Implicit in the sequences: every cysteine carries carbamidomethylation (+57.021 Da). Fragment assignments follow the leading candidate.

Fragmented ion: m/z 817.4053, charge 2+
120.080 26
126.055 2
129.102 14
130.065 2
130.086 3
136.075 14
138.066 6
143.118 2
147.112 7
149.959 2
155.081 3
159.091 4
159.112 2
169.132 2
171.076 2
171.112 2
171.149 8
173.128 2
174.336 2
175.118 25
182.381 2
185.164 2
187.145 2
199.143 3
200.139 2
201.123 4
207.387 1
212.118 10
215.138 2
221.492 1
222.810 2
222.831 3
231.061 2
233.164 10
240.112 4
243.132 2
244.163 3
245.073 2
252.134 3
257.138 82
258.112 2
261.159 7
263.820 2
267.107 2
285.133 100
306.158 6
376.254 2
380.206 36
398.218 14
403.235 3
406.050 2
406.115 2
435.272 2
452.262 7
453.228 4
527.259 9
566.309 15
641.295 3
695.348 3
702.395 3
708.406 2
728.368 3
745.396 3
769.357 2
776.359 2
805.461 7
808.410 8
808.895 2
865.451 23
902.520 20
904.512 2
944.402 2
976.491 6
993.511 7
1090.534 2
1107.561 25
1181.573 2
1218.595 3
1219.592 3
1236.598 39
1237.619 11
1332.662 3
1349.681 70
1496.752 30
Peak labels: 285.133 (b_2); 257.138 (a_2); 1349.681 (y_11); 1236.598 (y_10); 380.206 (b_3-H2O); 1496.752 (y_12); 120.080 (immonium F); 175.118 (y_1); 1107.561 (y_9); 865.451 (y_7); 566.309 (y_4); 398.218 (b_3); 233.164 (internal FI-CO); 527.259 (b_4); 808.410 (parent-H2O 2+); 261.159 (internal FI); 993.511 (y_8); 306.158 (y_2); 976.491 (y_8-NH3); 453.228 (y_3); 1219.592 (y_10-H2O M+1); 1332.662 (y_11-NH3); 641.295 (b_5); 1218.595 (y_10-H2O); 695.348 (y_5); 1090.534 (y_9-NH3); 808.895 (parent-NH3 2+); 171.112 (internal GL); 769.357 (b_6); 1181.573 (b_10); 215.138 (internal IE-CO); 243.132 (internal IE); 143.118 (internal GL-CO)
Shortlist:
1) HFIENQGLELFMR, probability 99%
PTMs: none | Monoisotopic mass: 1632.8082 Da | Precursor error: -7.5 ppm | Protein's organism: Mus musculus | Measured neutral mass: 1632.796 Da | Order not fixed by the main ion series: G7-L8

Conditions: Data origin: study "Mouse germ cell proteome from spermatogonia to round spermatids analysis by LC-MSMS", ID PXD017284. The sample was obtained from Mus musculus. Conditions of this sample: material: male germ cells; fraction: fraction 3. Digestion enzyme: trypsin. Spectra were acquired by HCD fragmentation; the instrument was Q Exactive HF.